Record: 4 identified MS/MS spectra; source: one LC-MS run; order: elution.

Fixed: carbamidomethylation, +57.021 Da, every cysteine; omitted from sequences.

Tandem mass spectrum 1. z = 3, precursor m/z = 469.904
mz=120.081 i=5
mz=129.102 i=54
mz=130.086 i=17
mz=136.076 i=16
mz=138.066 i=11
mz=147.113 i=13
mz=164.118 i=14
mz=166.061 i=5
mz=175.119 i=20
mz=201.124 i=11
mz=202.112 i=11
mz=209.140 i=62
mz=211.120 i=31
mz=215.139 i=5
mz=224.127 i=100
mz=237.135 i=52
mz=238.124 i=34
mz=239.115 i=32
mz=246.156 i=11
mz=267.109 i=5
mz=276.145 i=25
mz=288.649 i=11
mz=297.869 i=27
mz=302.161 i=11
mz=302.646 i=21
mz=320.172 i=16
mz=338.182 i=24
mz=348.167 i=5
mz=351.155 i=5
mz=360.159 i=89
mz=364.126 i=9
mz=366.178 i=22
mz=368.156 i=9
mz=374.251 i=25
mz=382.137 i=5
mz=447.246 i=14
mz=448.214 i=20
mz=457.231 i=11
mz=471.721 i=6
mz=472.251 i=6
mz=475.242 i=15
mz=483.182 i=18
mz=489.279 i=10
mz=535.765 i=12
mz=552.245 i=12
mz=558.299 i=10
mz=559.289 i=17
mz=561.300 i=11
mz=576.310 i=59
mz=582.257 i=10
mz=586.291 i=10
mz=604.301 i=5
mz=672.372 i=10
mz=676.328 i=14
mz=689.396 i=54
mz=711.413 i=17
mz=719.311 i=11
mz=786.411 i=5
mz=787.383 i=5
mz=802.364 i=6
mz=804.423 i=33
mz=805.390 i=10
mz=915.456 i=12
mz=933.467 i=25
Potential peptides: {"HVTHEDLSDRAK": "high, 99%"}
Source protein: Glutamate synthase (NADPH), homotetrameric (gltA, Q73QN6)
Annotated peaks:
mz=120.081 i=5 id=?
mz=129.102 i=54 id=y1-H2O
mz=130.086 i=17 id=y1-NH3
mz=136.076 i=16 id=?
mz=138.066 i=11 id=?
mz=147.113 i=13 id=y1
mz=164.118 i=14 id=?
mz=166.061 i=5 id=?
mz=175.119 i=20 id=?
mz=201.124 i=11 id=y2-NH3
mz=202.112 i=11 id=?
mz=209.140 i=62 id=a2
mz=211.120 i=31 id=internal TH-CO
mz=215.139 i=5 id=?
mz=224.127 i=100 id=?
mz=237.135 i=52 id=b2
mz=238.124 i=34 id=b4²⁺
mz=239.115 i=32 id=internal TH
mz=246.156 i=11 id=?
mz=267.109 i=5 id=internal HE
mz=276.145 i=25 id=?
mz=288.649 i=11 id=?
mz=297.869 i=27 id=?
mz=302.161 i=11 id=?
mz=302.646 i=21 id=b5²⁺
mz=320.172 i=16 id=b3-H2O
mz=338.182 i=24 id=b3
mz=348.167 i=5 id=?
mz=351.155 i=5 id=b6-H2O²⁺
mz=360.159 i=89 id=b6²⁺
mz=364.126 i=9 id=internal HED-H2O
mz=366.178 i=22 id=?
mz=368.156 i=9 id=internal THE
mz=374.251 i=25 id=y3
mz=382.137 i=5 id=internal HED
mz=447.246 i=14 id=a4
mz=448.214 i=20 id=?
mz=457.231 i=11 id=b4-H2O
mz=471.721 i=6 id=?
mz=472.251 i=6 id=y4-NH3
mz=475.242 i=15 id=b4
mz=483.182 i=18 id=internal THED
mz=489.279 i=10 id=y4
mz=535.765 i=12 id=y9²⁺
mz=552.245 i=12 id=?
mz=558.299 i=10 id=y5-H2O
mz=559.289 i=17 id=y5-NH3
mz=561.300 i=11 id=?
mz=576.310 i=59 id=y5
mz=582.257 i=10 id=?
mz=586.291 i=10 id=y10²⁺
mz=604.301 i=5 id=?
mz=672.372 i=10 id=y6-NH3
mz=676.328 i=14 id=?
mz=689.396 i=54 id=y6
mz=711.413 i=17 id=?
mz=719.311 i=11 id=b6
mz=786.411 i=5 id=y7-H2O
mz=787.383 i=5 id=?
mz=802.364 i=6 id=?
mz=804.423 i=33 id=y7
mz=805.390 i=10 id=?
mz=915.456 i=12 id=y8-H2O
mz=933.467 i=25 id=y8

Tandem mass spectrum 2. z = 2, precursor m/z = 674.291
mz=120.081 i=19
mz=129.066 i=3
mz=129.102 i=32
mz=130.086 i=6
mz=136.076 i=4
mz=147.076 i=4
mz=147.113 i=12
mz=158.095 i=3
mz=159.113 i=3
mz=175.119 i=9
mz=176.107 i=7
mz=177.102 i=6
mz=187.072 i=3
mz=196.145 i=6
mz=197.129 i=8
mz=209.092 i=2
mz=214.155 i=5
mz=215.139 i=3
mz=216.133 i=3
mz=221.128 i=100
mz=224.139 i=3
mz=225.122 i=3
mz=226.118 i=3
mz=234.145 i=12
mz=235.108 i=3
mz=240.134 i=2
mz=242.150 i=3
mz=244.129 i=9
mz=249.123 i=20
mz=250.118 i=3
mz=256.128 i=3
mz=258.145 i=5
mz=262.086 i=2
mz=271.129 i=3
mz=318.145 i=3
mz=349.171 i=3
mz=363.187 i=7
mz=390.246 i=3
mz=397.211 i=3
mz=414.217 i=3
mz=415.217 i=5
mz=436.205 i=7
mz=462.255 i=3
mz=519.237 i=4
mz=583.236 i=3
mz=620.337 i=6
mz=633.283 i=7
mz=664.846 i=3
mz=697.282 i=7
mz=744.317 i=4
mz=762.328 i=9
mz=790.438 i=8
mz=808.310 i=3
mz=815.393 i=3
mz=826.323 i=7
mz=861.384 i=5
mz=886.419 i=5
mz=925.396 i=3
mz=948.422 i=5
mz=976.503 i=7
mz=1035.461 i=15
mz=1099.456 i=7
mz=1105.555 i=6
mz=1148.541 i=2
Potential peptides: {"TFSSVENM[Oxidation]SDSK": "high, 99%"}
Source protein: Conserved domain protein (TDE_0752, Q73PP5)
Annotated peaks:
mz=120.081 i=19 id=imm F
mz=129.066 i=3 id=?
mz=129.102 i=32 id=y1-H2O
mz=130.086 i=6 id=y1-NH3
mz=136.076 i=4 id=?
mz=147.076 i=4 id=?
mz=147.113 i=12 id=y1
mz=158.095 i=3 id=?
mz=159.113 i=3 id=?
mz=175.119 i=9 id=?
mz=176.107 i=7 id=?
mz=177.102 i=6 id=?
mz=187.072 i=3 id=?
mz=196.145 i=6 id=?
mz=197.129 i=8 id=?
mz=209.092 i=2 id=?
mz=214.155 i=5 id=?
mz=215.139 i=3 id=?
mz=216.133 i=3 id=y2-H2O
mz=221.128 i=100 id=a2
mz=224.139 i=3 id=?
mz=225.122 i=3 id=?
mz=226.118 i=3 id=?
mz=234.145 i=12 id=y2
mz=235.108 i=3 id=internal FS
mz=240.134 i=2 id=?
mz=242.150 i=3 id=?
mz=244.129 i=9 id=?
mz=249.123 i=20 id=b2
mz=250.118 i=3 id=?
mz=256.128 i=3 id=?
mz=258.145 i=5 id=?
mz=262.086 i=2 id=internal NM[Oxidation]
mz=271.129 i=3 id=?
mz=318.145 i=3 id=b3-H2O
mz=349.171 i=3 id=y3
mz=363.187 i=7 id=?
mz=390.246 i=3 id=?
mz=397.211 i=3 id=?
mz=414.217 i=3 id=?
mz=415.217 i=5 id=?
mz=436.205 i=7 id=y4
mz=462.255 i=3 id=?
mz=519.237 i=4 id=y5-CH4SO
mz=583.236 i=3 id=y5
mz=620.337 i=6 id=?
mz=633.283 i=7 id=b6-H2O
mz=664.846 i=3 id=?
mz=697.282 i=7 id=y6
mz=744.317 i=4 id=?
mz=762.328 i=9 id=y7-CH4SO
mz=790.438 i=8 id=?
mz=808.310 i=3 id=y7-H2O
mz=815.393 i=3 id=?
mz=826.323 i=7 id=y7
mz=861.384 i=5 id=?
mz=886.419 i=5 id=?
mz=925.396 i=3 id=y8
mz=948.422 i=5 id=y9-CH4SO
mz=976.503 i=7 id=?
mz=1035.461 i=15 id=y10-CH4SO
mz=1099.456 i=7 id=y10
mz=1105.555 i=6 id=?
mz=1148.541 i=2 id=?

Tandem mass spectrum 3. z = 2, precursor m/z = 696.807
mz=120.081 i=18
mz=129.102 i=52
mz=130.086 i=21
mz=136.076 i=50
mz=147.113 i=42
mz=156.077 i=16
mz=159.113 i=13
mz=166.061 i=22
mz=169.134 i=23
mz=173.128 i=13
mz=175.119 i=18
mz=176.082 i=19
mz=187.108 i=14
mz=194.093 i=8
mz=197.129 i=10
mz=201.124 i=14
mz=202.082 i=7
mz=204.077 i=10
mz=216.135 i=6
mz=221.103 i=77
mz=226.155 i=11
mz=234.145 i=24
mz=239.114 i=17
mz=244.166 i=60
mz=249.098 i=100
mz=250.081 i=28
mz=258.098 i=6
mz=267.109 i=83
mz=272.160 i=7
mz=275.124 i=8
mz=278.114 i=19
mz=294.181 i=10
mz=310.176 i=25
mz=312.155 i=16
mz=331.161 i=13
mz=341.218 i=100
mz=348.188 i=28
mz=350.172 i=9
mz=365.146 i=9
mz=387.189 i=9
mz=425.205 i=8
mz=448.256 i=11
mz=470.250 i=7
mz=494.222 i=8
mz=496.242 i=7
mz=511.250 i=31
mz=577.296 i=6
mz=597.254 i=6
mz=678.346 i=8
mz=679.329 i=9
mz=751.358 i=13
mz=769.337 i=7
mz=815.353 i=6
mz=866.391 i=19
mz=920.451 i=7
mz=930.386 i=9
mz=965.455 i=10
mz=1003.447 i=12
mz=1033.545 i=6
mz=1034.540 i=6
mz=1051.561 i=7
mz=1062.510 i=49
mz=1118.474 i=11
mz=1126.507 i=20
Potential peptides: {"EHPVDSSEM[Oxidation]AFK": "fairly high, 90%"}
Source protein: Elongation factor G (TDE_0947, Q73P52)
Annotated peaks:
mz=120.081 i=18 id=imm F
mz=129.102 i=52 id=y1-H2O
mz=130.086 i=21 id=y1-NH3
mz=136.076 i=50 id=?
mz=147.113 i=42 id=y1
mz=156.077 i=16 id=?
mz=159.113 i=13 id=?
mz=166.061 i=22 id=?
mz=169.134 i=23 id=?
mz=173.128 i=13 id=?
mz=175.119 i=18 id=?
mz=176.082 i=19 id=?
mz=187.108 i=14 id=?
mz=194.093 i=8 id=?
mz=197.129 i=10 id=?
mz=201.124 i=14 id=?
mz=202.082 i=7 id=?
mz=204.077 i=10 id=?
mz=216.135 i=6 id=?
mz=221.103 i=77 id=?
mz=226.155 i=11 id=?
mz=234.145 i=24 id=?
mz=239.114 i=17 id=a2
mz=244.166 i=60 id=?
mz=249.098 i=100 id=b2-H2O
mz=250.081 i=28 id=?
mz=258.098 i=6 id=?
mz=267.109 i=83 id=b2
mz=272.160 i=7 id=?
mz=275.124 i=8 id=?
mz=278.114 i=19 id=?
mz=294.181 i=10 id=y2
mz=310.176 i=25 id=?
mz=312.155 i=16 id=internal PVD
mz=331.161 i=13 id=?
mz=341.218 i=100 id=?
mz=348.188 i=28 id=y3-NH3
mz=350.172 i=9 id=?
mz=365.146 i=9 id=?
mz=387.189 i=9 id=?
mz=425.205 i=8 id=?
mz=448.256 i=11 id=y4-CH4SO
mz=470.250 i=7 id=?
mz=494.222 i=8 id=?
mz=496.242 i=7 id=?
mz=511.250 i=31 id=?
mz=577.296 i=6 id=y5-CH4SO
mz=597.254 i=6 id=?
mz=678.346 i=8 id=?
mz=679.329 i=9 id=?
mz=751.358 i=13 id=y7-CH4SO
mz=769.337 i=7 id=?
mz=815.353 i=6 id=y7
mz=866.391 i=19 id=y8-CH4SO
mz=920.451 i=7 id=?
mz=930.386 i=9 id=y8
mz=965.455 i=10 id=y9-CH4SO
mz=1003.447 i=12 id=?
mz=1033.545 i=6 id=?
mz=1034.540 i=6 id=?
mz=1051.561 i=7 id=?
mz=1062.510 i=49 id=y10-CH4SO
mz=1118.474 i=11 id=?
mz=1126.507 i=20 id=y10

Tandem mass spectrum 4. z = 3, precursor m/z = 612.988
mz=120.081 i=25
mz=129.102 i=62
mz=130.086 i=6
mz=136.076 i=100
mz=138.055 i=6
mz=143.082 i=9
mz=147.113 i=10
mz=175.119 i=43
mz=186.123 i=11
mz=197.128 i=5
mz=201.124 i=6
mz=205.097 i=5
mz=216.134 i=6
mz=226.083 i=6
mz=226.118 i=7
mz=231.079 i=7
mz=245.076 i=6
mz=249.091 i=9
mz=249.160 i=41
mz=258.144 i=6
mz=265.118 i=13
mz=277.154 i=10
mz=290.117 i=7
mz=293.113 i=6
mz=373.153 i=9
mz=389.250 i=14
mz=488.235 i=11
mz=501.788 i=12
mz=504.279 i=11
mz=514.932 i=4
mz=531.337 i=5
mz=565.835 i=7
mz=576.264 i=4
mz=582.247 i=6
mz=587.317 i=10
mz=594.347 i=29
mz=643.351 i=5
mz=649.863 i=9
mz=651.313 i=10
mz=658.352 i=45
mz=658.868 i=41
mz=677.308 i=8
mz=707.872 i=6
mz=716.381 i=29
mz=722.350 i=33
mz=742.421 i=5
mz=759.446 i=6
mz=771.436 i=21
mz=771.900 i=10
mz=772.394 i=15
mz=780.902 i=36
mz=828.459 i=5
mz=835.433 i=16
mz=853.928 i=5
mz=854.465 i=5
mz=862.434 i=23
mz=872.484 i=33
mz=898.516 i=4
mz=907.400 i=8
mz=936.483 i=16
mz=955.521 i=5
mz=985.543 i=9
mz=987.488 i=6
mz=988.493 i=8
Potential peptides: {"IYEDEGKSGVVESLRR": "high, 99%"}
Source protein: LysM domain protein (TDE_0018, Q73RR7)
Annotated peaks:
mz=120.081 i=25 id=?
mz=129.102 i=62 id=?
mz=130.086 i=6 id=?
mz=136.076 i=100 id=imm Y
mz=138.055 i=6 id=?
mz=143.082 i=9 id=?
mz=147.113 i=10 id=?
mz=175.119 i=43 id=y1
mz=186.123 i=11 id=internal GK
mz=197.128 i=5 id=?
mz=201.124 i=6 id=internal SL
mz=205.097 i=5 id=?
mz=216.134 i=6 id=internal KS
mz=226.083 i=6 id=?
mz=226.118 i=7 id=?
mz=231.079 i=7 id=?
mz=245.076 i=6 id=internal ED
mz=249.091 i=9 id=?
mz=249.160 i=41 id=a2
mz=258.144 i=6 id=?
mz=265.118 i=13 id=internal YE-CO
mz=277.154 i=10 id=b2
mz=290.117 i=7 id=?
mz=293.113 i=6 id=internal YE
mz=373.153 i=9 id=?
mz=389.250 i=14 id=?
mz=488.235 i=11 id=?
mz=501.788 i=12 id=y9²⁺
mz=504.279 i=11 id=?
mz=514.932 i=4 id=?
mz=531.337 i=5 id=y4
mz=565.835 i=7 id=y10²⁺
mz=576.264 i=4 id=?
mz=582.247 i=6 id=?
mz=587.317 i=10 id=?
mz=594.347 i=29 id=y11²⁺
mz=643.351 i=5 id=y5-NH3
mz=649.863 i=9 id=y12-H2O²⁺
mz=651.313 i=10 id=?
mz=658.352 i=45 id=?
mz=658.868 i=41 id=y12²⁺
mz=677.308 i=8 id=?
mz=707.872 i=6 id=y13-NH3²⁺
mz=716.381 i=29 id=y13²⁺
mz=722.350 i=33 id=?
mz=742.421 i=5 id=y6-NH3
mz=759.446 i=6 id=y6
mz=771.436 i=21 id=?
mz=771.900 i=10 id=y14-H2O²⁺
mz=772.394 i=15 id=y14-NH3²⁺
mz=780.902 i=36 id=y14²⁺
mz=828.459 i=5 id=?
mz=835.433 i=16 id=?
mz=853.928 i=5 id=y15-NH3²⁺
mz=854.465 i=5 id=?
mz=862.434 i=23 id=y15²⁺
mz=872.484 i=33 id=?
mz=898.516 i=4 id=y8-NH3
mz=907.400 i=8 id=?
mz=936.483 i=16 id=?
mz=955.521 i=5 id=?
mz=985.543 i=9 id=y9-NH3
mz=987.488 i=6 id=?
mz=988.493 i=8 id=?

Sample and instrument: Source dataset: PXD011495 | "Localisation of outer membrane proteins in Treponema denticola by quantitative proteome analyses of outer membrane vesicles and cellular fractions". Source species: Treponema denticola ATCC 35405. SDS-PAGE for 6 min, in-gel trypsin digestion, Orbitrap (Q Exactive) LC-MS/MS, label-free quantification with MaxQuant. Protease: trypsin. What were the spectra measured on? Q Exactive.